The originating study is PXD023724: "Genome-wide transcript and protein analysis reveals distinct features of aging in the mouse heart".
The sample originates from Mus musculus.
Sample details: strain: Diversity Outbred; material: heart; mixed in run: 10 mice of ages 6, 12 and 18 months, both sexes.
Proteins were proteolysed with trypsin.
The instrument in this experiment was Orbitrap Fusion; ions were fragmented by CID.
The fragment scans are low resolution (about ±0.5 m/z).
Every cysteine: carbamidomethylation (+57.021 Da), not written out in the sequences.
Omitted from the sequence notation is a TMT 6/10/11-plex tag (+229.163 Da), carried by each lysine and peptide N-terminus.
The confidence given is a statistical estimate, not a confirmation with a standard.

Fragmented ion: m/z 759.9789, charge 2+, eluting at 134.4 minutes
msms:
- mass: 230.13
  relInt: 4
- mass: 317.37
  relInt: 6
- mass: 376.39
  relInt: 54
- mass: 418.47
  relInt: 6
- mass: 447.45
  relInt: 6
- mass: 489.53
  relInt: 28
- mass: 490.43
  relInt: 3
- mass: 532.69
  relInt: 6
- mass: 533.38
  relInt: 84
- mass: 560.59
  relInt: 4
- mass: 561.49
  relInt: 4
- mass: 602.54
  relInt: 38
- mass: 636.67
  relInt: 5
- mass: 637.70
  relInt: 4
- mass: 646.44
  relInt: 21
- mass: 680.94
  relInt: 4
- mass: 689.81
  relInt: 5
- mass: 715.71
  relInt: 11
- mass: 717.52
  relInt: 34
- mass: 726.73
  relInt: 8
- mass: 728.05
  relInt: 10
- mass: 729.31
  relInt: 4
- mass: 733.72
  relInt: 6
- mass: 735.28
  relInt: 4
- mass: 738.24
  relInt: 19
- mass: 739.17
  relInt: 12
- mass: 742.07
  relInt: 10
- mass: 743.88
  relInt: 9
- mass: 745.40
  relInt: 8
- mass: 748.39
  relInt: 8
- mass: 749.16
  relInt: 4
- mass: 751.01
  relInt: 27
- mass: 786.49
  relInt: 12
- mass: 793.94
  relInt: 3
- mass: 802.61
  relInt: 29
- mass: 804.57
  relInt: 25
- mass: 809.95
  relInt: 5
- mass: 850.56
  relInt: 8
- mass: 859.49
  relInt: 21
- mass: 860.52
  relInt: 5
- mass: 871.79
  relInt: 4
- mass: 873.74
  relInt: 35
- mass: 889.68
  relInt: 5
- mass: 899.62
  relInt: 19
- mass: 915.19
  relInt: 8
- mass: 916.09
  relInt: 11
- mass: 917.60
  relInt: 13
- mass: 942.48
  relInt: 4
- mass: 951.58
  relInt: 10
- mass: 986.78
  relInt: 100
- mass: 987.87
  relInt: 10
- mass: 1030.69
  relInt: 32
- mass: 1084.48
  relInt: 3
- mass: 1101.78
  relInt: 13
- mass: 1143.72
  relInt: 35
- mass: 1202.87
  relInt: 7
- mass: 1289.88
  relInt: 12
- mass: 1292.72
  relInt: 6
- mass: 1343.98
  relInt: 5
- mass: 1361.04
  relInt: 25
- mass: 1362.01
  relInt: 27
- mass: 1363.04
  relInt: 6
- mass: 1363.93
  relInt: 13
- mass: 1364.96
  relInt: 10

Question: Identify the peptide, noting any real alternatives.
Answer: STDLASILIK
Reliability: 99%
Alternatives: none close

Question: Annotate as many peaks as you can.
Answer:
mz,ion
317.37,b1
376.39,y1
418.47,b2
489.53,y2
490.43,y2 M+1
533.38,b3
602.54,y3
646.44,b4
715.71,y4
717.52,b5
751.01,p-H2O^2
786.49,b6-H2O
802.61,y5
804.57,b6
873.74,y6
889.68,a7
899.62,b7-H2O
917.60,b7
986.78,y7
987.87,y7 M+1
1030.69,b8
1101.78,y8
1143.72,b9
1202.87,y9

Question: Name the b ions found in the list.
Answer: b1, b2, b3, b4, b5, b6, b7, b8 and b9.

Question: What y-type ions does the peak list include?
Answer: y1, y2, y3, y4, y5, y6, y7, y8 and y9.